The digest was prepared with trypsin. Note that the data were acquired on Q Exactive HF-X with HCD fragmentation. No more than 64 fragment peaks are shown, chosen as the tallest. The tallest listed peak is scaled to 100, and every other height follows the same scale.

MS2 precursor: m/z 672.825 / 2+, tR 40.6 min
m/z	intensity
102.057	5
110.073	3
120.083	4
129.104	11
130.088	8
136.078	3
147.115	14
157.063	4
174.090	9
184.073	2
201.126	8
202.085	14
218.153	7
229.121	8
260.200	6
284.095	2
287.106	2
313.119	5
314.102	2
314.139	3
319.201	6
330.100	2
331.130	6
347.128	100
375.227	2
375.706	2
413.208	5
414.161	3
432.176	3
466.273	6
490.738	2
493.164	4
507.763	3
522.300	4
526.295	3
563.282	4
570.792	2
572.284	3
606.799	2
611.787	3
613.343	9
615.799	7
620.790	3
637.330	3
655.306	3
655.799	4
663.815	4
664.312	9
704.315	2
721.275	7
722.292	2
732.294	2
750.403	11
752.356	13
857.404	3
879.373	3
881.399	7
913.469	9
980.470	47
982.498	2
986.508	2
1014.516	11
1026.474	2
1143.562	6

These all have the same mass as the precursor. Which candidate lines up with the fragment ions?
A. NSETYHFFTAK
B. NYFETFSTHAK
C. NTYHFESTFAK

A
The matched b and y ions number 17 for A, 3 for B and 5 for C.

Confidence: 99%
Annotation: 102.06 imm. E; 110.07 imm. H; 120.08 imm. F; 129.10 y1-H2O; 130.09 y1-NH3; 136.08 imm. Y; 147.12 y1; 174.09 a2; 184.07 b2-H2O; 201.13 y2-NH3; 202.09 b2; 218.15 y2; 313.12 b3-H2O; 314.10 b3-NH3; 319.20 y3; 331.13 b3; 375.71 y6 2+; 432.18 b4; 466.27 y4; 507.76 y8 2+; 563.28 y9-H2O 2+; 572.28 y9 2+; 606.80 y10-H2O 2+; 613.34 y5; 615.80 y10 2+; 663.82 prec-H2O 2+; 664.31 prec-NH3 2+; 750.40 y6; 879.37 b7; 913.47 y7; 1014.52 y8; 1143.56 y9